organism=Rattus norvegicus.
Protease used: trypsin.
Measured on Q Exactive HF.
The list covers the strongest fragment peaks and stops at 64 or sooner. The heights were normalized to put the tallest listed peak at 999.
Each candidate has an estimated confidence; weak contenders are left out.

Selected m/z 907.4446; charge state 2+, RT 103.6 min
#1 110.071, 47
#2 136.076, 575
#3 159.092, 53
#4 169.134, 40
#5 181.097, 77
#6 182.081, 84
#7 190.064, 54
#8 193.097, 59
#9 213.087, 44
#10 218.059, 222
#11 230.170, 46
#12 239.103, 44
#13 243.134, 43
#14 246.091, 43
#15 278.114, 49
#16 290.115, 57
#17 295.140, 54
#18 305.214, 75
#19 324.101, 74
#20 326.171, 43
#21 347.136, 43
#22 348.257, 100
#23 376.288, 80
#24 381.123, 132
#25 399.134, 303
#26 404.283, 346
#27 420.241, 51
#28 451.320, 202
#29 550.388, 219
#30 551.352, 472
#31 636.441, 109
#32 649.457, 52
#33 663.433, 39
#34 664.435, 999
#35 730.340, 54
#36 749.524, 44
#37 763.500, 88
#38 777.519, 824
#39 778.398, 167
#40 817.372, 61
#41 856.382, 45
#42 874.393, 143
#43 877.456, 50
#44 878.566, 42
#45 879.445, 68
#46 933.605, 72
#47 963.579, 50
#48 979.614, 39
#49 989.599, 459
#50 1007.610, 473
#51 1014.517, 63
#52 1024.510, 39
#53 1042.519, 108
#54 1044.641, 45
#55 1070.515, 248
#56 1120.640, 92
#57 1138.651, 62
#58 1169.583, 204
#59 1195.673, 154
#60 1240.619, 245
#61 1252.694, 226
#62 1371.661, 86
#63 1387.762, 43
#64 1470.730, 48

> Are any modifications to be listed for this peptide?
Yes. Modification list: a TMTpro tag on the N-terminus and carbamidomethylation on C11.

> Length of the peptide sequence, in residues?
13 residues.

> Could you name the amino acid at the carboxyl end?
The residue is tyrosine (Y).

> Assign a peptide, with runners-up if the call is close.
(tmtpro)-VFIIETMGGYC(cam)GY 99%

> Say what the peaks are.
imm(Y) at 136.076; y1 at 182.081; int C(cam)G-CO at 190.064; int C(cam)G at 218.059; y2 at 239.103; int IE at 243.134; int MGG at 246.091; int GGY at 278.114; int TMG at 290.115; whole tag at 305.214; int YC(cam) at 324.101; int TMGG at 347.136; a1 at 376.288; y3-H2O at 381.123; y3 at 399.134; b1 at 404.283; b2 at 551.352; a3 at 636.441; b3 at 664.435; a4 at 749.524; b4 at 777.519; a6 at 979.614; b6-H2O at 989.599; b6 at 1007.610; b7-H2O at 1120.640; b7 at 1138.651; b8 at 1195.673; b9 at 1252.694

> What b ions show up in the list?
b1, b2, b3, b4, b6, b7, b8 and b9.

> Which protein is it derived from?
ATP-dependent 6-phosphofructokinase, muscle type (Pfkm, P47858), residues 567 to 579; it is shared, with other genes numbering 1.